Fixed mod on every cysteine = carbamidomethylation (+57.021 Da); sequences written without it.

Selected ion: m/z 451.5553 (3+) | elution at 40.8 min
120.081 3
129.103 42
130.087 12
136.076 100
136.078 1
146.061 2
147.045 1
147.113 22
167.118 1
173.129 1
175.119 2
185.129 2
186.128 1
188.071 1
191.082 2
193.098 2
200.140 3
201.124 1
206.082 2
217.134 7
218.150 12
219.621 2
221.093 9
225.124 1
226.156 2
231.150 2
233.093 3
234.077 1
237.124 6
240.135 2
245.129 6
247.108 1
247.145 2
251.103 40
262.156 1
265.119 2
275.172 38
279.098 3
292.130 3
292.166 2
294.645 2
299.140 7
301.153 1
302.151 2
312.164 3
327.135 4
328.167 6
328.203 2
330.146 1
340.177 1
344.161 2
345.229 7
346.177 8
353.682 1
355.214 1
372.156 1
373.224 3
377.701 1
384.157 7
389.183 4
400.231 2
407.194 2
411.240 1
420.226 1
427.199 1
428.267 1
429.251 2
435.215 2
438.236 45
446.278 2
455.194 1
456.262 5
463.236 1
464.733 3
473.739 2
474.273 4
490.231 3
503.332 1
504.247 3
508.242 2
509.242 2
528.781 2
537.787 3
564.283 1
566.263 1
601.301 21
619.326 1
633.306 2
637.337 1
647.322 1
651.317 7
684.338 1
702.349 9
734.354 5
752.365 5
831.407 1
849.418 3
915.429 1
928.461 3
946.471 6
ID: DYKPFTYYGAK 99%
Modifications: none
Calculated monoisotopic mass: 1351.6449 Da
Mass error: -0.6 ppm
Share of listed intensity explained: 86%
Backbone bonds with an ion: 9 of 10
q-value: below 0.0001
Protein's organism: Sulfurospirillum multivorans
Neutral mass: 1351.644 Da
Order taken from the database: D1-Y2
Annotation: {"120.081": "immonium F", "129.103": "y1-H2O", "130.087": "y1-NH3", "136.076": "immonium Y", "147.113": "y1", "193.098": "int. YG-CO", "200.140": "y2-H2O", "201.124": "y2-NH3", "217.134": "int. PF-CO", "218.150": "y2", "219.621": "y4(2+)", "221.093": "int. YG", "226.156": "int. KP", "237.124": "int. TY-CO", "245.129": "int. PF", "247.108": "int. TY-H2O", "251.103": "a2", "265.119": "int. TY", "275.172": "y3", "279.098": "b2", "292.130": "int. YGA", "292.166": "int. YK", "299.140": "int. YY-CO", "301.153": "y5(2+)", "327.135": "int. YY", "328.167": "int. PFT-H2O", "346.177": "int. PFT", "373.224": "int. KPF", "384.157": "int. YYG", "389.183": "b3-H2O", "407.194": "b3", "420.226": "y4-H2O", "438.236": "y4", "455.194": "int. YYGA", "464.733": "y8-H2O(2+)", "473.739": "y8(2+)", "474.273": "int. KPFT", "504.247": "b4", "509.242": "int. PFTY", "528.781": "y9-H2O(2+)", "537.787": "y9(2+)", "601.301": "y5", "633.306": "b5-H2O", "651.317": "b5", "684.338": "y6-H2O", "702.349": "y6", "734.354": "b6-H2O", "752.365": "b6", "831.407": "y7-H2O", "849.418": "y7", "915.429": "b7", "928.461": "y8-H2O", "946.471": "y8"}

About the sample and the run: Species listed for the study: Sulfurospirillum multivorans and Sulfurospirillum cavolei NBRC 109482. Conditions of this sample: material: cells; extract: crude extract, short SDS gel cleanup. Protein digestion was performed with trypsin. Setup: Orbitrap Fusion, HCD.